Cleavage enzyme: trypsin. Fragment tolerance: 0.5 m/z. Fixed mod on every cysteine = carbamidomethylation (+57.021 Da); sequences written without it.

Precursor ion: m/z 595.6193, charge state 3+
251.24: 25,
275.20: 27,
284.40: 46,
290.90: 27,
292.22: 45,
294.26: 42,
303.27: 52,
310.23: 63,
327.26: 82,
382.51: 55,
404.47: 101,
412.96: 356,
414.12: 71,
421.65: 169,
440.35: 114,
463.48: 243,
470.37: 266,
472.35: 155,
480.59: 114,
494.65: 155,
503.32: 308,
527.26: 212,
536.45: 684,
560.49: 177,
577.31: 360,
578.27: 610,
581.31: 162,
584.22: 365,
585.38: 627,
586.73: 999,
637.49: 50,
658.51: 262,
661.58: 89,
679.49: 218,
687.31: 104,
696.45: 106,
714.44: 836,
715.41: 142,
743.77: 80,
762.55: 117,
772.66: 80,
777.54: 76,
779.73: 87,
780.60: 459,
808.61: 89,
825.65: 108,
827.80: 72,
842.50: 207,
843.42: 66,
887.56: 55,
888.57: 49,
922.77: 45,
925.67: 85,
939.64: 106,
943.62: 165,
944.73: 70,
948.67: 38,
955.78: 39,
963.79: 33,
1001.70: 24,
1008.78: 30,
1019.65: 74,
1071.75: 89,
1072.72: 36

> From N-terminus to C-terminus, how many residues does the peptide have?
15 amino acid residues.

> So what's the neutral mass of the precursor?
1783.836 Da, calculated as (m/z − 1.00728) × 3.

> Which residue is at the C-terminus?
The residue is arginine (R).

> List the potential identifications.
LDHITVTYQEDGNNR(+10)
Match probability: 99%
Alternative assignments: none in contention

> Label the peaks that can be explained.
290.90 = b5^2, 412.96 = y7-18^2, 421.65 = y7^2, 463.48 = b8-18^2, 470.37 = y4, 472.35 = b8^2, 503.32 = y8^2, 536.45 = b9^2, 585.38 = y5, 658.51 = b11^2, 661.58 = b6-18, 679.49 = b6, 687.31 = b12^2, 696.45 = y6-18, 714.44 = y6, 715.41 = y6 isotope, 762.55 = b7-18, 780.60 = b7, 842.50 = y7, 843.42 = y7 isotope, 943.62 = b8, 944.73 = b8 isotope, 1071.75 = b9, 1072.72 = b9 isotope

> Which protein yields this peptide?
ABC transporter, substrate-binding protein (NWMN_0173, A0A0H3KDN6), residues 200 to 214.

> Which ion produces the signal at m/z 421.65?
The annotation at m/z 421.65 is y7^2, which stands for the last 7 residues (QEDGNNR), charge 2+.